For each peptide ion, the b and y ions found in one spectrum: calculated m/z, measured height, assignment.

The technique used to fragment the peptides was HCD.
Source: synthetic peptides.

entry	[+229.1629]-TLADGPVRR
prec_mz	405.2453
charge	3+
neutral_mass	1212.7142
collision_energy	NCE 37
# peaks
175.119:48.0 <y1>
264.174:7.0 <y4++>
292.685:100.0 <y5++>
331.218:35.0 <b1>
385.717:2.0 <y7++>
430.288:4.0 <y3>
442.259:2.0 <y8++>
444.302:40.0 <b2>
515.339:23.0 <b3>
584.363:7.0 <y5>
630.366:42.0 <b4>
687.387:8.0 <b5>
699.390:2.0 <y6>
770.427:2.0 <y7>

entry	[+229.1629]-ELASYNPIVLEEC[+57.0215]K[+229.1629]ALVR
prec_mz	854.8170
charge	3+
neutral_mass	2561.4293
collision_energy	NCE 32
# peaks
175.119:40.0 <y1>
359.213:40.0 <b1>
472.297:20.0 <b2>
543.334:20.0 <b3>
630.366:40.0 <b4>
793.429:20.0 <b5>
907.472:100.0 <b6>
1346.766:20.0 <y9>

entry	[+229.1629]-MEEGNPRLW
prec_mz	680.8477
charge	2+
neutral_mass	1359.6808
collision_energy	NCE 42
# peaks
205.097:34.0 <y1>
318.181:10.0 <y2>
361.211:32.0 <b1>
490.253:42.0 <b2>
522.261:16.0 <b7++>
571.335:35.0 <y4>
619.296:38.0 <b3>
676.317:59.0 <b4>
685.378:9.0 <y5>
742.399:34.0 <y6>
790.360:100.0 <b5>
871.442:23.0 <y7>
887.413:14.0 <b6>
1000.485:18.0 <y8>

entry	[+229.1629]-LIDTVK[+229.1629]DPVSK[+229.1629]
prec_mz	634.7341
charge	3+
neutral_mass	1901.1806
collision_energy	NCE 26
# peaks
343.254:2.7 <b1>
376.276:1.3 <y1>
456.338:1.3 <b2>
463.308:2.7 <y2>
564.873:4.0 <b6++>
566.361:2.7 <y6++>
571.365:9.3 <b3>
622.387:100.0 <b7++>
659.429:46.7 <y4>
666.419:16.0 <y8++>
720.447:2.7 <b9++>
723.932:4.0 <y9++>
774.456:1.3 <y5>
780.474:6.7 <y10++>